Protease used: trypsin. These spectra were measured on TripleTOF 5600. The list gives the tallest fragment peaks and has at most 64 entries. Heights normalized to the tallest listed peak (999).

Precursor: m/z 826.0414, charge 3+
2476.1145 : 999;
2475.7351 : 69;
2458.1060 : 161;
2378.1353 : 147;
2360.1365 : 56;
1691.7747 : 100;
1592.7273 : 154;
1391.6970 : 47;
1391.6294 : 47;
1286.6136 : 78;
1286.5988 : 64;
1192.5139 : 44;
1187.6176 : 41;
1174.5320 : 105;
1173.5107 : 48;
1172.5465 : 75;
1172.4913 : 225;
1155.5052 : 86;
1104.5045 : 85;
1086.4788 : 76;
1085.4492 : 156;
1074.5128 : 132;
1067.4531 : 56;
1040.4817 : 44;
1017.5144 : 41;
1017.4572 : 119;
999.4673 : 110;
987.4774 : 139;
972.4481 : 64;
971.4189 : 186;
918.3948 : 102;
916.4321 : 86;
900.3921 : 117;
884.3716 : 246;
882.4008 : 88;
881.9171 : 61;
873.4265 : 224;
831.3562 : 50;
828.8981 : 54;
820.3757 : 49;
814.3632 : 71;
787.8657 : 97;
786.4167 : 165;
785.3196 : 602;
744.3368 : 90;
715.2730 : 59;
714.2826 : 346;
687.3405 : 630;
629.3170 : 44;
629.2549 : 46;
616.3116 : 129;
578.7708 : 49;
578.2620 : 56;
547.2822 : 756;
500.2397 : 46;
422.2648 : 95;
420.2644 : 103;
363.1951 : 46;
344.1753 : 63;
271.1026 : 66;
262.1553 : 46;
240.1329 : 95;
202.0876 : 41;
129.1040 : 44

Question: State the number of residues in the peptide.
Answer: Peptide length = 23 residues.

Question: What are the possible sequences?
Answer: EKLEEDSSVSSLSNSVAS[+79.9663]PSTSR, 0.98

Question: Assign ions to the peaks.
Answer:
240.1329	b2-H2O
262.1553	y2
344.1753	y7-H3PO4++
363.1951	y3
500.2397	b9-H2O++
547.2822	y5
616.3116	y6-H3PO4
629.3170	b5
687.3405	y7-H3PO4
714.2826	y6
744.3368	b6
785.3196	y7
786.4167	y8-H3PO4
787.8657	b15-H2O++
814.3632	y16-H2O++
820.3757	parent-NH3+++
873.4265	y9-H3PO4
881.9171	b17++
884.3716	y8
900.3921	b8-H2O
916.4321	b18-H3PO4++
918.3948	b8
971.4189	y9
987.4774	y10-H3PO4
999.4673	b9-H2O
1017.4572	b9
1067.4531	y10-H2O
1074.5128	y11-H3PO4
1085.4492	y10
1086.4788	b10-H2O
1104.5045	b10
1172.4913	y11
1173.5107	b11-H2O
1174.5320	b11-NH3
1187.6176	y12-H3PO4
1286.6136	b12-H2O
1391.6294	b13
1592.7273	b15
1691.7747	b16
2476.1145	parent

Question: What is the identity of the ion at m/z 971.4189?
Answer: The signal at m/z 971.4189 corresponds to y9, namely the last 9 residues (SVASPSTSR), charge 1+.

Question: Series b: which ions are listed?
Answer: b5, b6, b8, b9, b10, b13, b15, b16 and b17.

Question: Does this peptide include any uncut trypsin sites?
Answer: missed=1; after K2.